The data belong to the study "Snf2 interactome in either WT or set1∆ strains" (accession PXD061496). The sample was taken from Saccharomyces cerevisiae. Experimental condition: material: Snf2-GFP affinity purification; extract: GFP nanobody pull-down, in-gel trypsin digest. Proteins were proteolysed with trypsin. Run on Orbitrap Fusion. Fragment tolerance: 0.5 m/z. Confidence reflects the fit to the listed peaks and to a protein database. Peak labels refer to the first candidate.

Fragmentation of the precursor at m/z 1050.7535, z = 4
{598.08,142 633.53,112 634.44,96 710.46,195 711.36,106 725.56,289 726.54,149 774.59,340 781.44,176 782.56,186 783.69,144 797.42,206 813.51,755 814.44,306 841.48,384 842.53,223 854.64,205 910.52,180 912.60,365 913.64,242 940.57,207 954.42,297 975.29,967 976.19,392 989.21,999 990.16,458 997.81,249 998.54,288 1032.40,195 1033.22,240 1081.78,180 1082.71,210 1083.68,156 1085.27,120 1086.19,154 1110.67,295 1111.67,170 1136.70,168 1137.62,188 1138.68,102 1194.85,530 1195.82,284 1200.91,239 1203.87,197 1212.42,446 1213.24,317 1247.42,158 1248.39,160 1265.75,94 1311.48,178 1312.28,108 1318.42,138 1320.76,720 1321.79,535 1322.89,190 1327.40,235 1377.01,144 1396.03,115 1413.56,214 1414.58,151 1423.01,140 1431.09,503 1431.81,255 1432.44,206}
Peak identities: 710.46 is y5, 781.44 is y6, 910.52 is y7, 1320.76 is y11, 774.59 is y13++, 1200.91 is y32+++, 813.51 is b7, 797.42 is b14++, 1212.42 is b22++, 1327.40 is b24++, 1377.01 is b25++, 1110.67 is y9 or y19++, 1431.81 is y12-NH3 or b26-H2O++, 711.36 is y5 isotope, 814.44 is b7 isotope, 1321.79 is y11 isotope
Ranked matches:
#1 NPFNKPN[Deamidated]IETGENHN[Deamidated]GQSISNENDVKPISIEAPQFYR - 0.15
#2 N[Deamidated]PFNKPNIETGENHN[Deamidated]GQSISNENDVKPISIEAPQFYR - 0.10
#3 NPFN[Deamidated]KPNIETGENHN[Deamidated]GQSISNENDVKPISIEAPQFYR - 0.10
#4 NPFNKPN[Deamidated]IETGENHNGQSISN[Deamidated]ENDVKPISIEAPQFYR - 0.10
Observed mass: 4198.985 Da